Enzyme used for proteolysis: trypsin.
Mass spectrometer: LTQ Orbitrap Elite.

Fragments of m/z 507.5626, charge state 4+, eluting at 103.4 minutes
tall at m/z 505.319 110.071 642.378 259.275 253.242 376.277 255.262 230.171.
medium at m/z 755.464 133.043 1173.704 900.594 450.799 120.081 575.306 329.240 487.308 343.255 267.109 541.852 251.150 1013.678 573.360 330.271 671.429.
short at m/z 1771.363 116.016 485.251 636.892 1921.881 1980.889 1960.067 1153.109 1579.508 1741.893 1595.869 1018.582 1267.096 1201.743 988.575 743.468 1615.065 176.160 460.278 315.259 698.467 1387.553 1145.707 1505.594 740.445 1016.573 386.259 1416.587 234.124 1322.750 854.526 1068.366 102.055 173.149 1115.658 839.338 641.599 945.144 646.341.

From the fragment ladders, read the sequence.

The 4+ precursor ion, m/z 507.5626, has neutral mass 2026.221 Da.

y ladder (C-terminus first), start = water + proton (19.018):
y1 376.277: +357.259 = K(+229.16)
y2 505.319: +129.042 = E
y3 642.378: +137.059 = H
y4 755.464: +113.086 = L/I
y5 854.526: +99.062 = V
Final y -> MH+: 1172.70 = a gap, not read here

The b series goes from the N-terminus, and its starting value is a proton (1.007):
b1 343.255: +342.248 = L/I with the terminal +229.16
b? 900.594: +557.339 = a gap, not read here
b? 1013.678: +113.084 = L/I
b? 1173.704: +160.026 = C(+57.02)

From these steps alone: (+229.16)-L[557.339 Da]LC(+57.02)VLHEK(+229.16). L is written for L/I.

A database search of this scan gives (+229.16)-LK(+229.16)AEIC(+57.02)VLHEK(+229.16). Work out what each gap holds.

- K(+229.16)AE: calculated 557.338, observed 557.339
Total: 2026.222 Da calculated, 2026.221 Da from the precursor.

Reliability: 99%
Assignments: E immonium = 102.055, H immonium = 110.071, C(cam) immonium = 133.043, whole tag = 230.171, internal LH = 251.150, internal HE = 267.109, a1 = 315.259, b1 = 343.255, y1 = 376.277, b4++ = 450.799, y2-H2O = 487.308, y2 = 505.319, b7++ = 636.892, y3 = 642.378, internal K(+229.16)AEI = 671.429, y4 = 755.464, y5 = 854.526, b4 = 900.594, b5 = 1013.678, a6 = 1145.707, b6 = 1173.704